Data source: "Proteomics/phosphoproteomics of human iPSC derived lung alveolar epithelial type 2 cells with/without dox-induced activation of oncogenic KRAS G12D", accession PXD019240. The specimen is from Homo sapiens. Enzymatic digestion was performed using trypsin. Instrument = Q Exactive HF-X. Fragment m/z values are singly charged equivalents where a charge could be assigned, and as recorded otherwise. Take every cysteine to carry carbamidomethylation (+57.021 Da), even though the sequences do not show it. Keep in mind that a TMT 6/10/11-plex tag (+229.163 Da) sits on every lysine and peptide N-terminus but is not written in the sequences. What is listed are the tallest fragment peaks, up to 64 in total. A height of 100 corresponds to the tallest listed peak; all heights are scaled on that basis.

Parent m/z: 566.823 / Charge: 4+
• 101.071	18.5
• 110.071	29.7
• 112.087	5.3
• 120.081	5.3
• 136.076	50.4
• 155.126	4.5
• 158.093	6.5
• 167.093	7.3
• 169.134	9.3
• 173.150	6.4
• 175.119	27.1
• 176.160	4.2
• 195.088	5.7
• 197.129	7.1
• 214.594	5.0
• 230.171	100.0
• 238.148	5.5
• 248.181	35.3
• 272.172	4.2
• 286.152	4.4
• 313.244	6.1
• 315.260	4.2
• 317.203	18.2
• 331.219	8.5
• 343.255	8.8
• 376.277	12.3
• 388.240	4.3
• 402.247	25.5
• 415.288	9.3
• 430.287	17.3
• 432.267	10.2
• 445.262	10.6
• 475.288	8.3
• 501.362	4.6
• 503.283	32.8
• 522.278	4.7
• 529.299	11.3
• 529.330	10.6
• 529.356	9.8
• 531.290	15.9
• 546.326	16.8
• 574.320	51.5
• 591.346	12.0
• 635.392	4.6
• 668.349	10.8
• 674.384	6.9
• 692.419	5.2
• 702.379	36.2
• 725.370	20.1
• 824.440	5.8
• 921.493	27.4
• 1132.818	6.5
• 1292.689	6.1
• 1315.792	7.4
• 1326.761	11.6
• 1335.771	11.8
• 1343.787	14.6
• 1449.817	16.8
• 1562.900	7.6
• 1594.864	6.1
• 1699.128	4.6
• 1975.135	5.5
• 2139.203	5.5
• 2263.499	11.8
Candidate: SWAQLNGKPVGHEGGLR
Confidence: 99%
PTMs: only the fixed ones
Chemical formula: C95[13C]8H164N28[15N]2O27
Share of listed intensity explained: 66%
Bond coverage: 13 of 16
From protein: Protein PRRC2B (PRRC2B, Q5JSZ5)
Position in protein: 143-159
Order not fixed by the main ion series: G7-K8, G14-L16
Peak annotations: {"175.12": "y1", "402.25": "y4", "531.29": "y5", "668.35": "y6", "725.37": "y7", "824.44": "y8", "921.49": "y9", "1335.77": "y11", "1449.82": "y12", "1562.90": "y13", "317.20": "b1", "503.28": "b2", "574.32": "b3", "702.38": "b4", "1343.79": "b8", "158.09": "y1-NH3", "1326.76": "b8-NH3", "475.29": "a2", "546.33": "a3", "674.38": "a4", "1315.79": "a8", "167.09": "int GH-CO", "169.13": "int PV-CO", "195.09": "int GH", "197.13": "int PV", "415.29": "int GK", "529.33": "int NGK", "101.07": "Q immonium", "110.07": "H immonium", "112.09": "R-NH3 immonium", "230.17": "cleaved tag"}